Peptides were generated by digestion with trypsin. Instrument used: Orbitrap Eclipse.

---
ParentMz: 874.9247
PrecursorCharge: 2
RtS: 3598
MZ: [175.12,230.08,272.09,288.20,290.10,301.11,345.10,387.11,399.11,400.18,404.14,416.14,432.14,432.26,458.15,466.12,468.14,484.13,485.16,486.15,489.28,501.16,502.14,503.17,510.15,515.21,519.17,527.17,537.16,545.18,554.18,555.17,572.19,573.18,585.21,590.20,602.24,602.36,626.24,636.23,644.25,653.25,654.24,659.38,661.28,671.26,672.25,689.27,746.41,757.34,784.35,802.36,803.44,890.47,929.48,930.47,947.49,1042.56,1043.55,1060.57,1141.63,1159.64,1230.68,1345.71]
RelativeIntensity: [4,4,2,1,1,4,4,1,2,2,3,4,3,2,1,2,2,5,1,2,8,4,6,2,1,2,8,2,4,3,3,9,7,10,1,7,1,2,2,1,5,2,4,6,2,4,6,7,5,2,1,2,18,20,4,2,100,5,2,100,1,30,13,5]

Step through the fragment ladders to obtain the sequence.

Precursor m/z 874.9247 at 2+ works out to 1747.835 Da neutral mass.

y ladder (C-terminus first), start = water + proton (19.018):
y1 175.12: +156.10 = R
y2 288.20: +113.08 = L/I
y4 432.26: +144.06 = a mass that would fit G + S
y5 489.28: +57.02 = G
y6 602.36: +113.08 = L/I
y7 659.38: +57.02 = G
y8 746.41: +87.03 = S
y9 803.44: +57.03 = G
y10 890.47: +87.03 = S
y11 947.49: +57.02 = G
y12 1060.57: +113.08 = L/I
y13 1159.64: +99.07 = V
y14 1230.68: +71.04 = A
y15 1345.71: +115.03 = D
Last y ion to whole peptide (MH+): 403.13 = a gap that this step does not resolve

b series, read from the N-terminus, starting from a proton (1.007):
b(n) 290.10: +289.09 = a mass that would fit C(+57.02) + E
b(n) 404.14: +114.04 = N
b(n) 519.17: +115.03 = D
b(n) 590.20: +71.03 = A
b(n) 689.27: +99.07 = V
b(n) 802.36: +113.09 = L/I

These steps get as far as [289.09 Da]NDAVLGSGSGLG[144.06 Da]LR, leaving the gaps open. Leu and Ile weigh the same, so both are written L.

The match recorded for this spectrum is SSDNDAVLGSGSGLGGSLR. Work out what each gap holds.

Gap 289.09 -> SSD (289.091)
Gap 144.06 -> GS (144.053)
Its calculated mass is 1747.834 Da, and the precursor gives 1747.835.

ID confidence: 99%
Fragment ions:
175.12: y1 +R
288.20: y2 +L
432.26: y4 +GS
489.28: y5 +G
602.36: y6 +L
659.38: y7 +G
746.41: y8 +S
803.44: y9 +G
890.47: y10 +S
947.49: y11 +G
1060.57: y12 +L
1159.64: y13 +V
1230.68: y14 +A
1345.71: y15 +D
290.10: b3 +SSD
404.14: b4 +N
519.17: b5 +D
590.20: b6 +A
689.27: b7 +V
802.36: b8 +L
929.48: y11-18
930.47: y11-17
1042.56: y12-18
1043.55: y12-17
1141.63: y13-18
272.09: b3-18
387.11: b4-17
501.16: b5-18
502.14: b5-17
572.19: b6-18
573.18: b6-17
671.26: b7-18
672.25: b7-17
784.35: b8-18
661.28: a7
230.08: internal DN
301.11: internal NDA
345.10: internal DND
400.18: internal NDAV
416.14: internal DNDA
432.14: internal SDND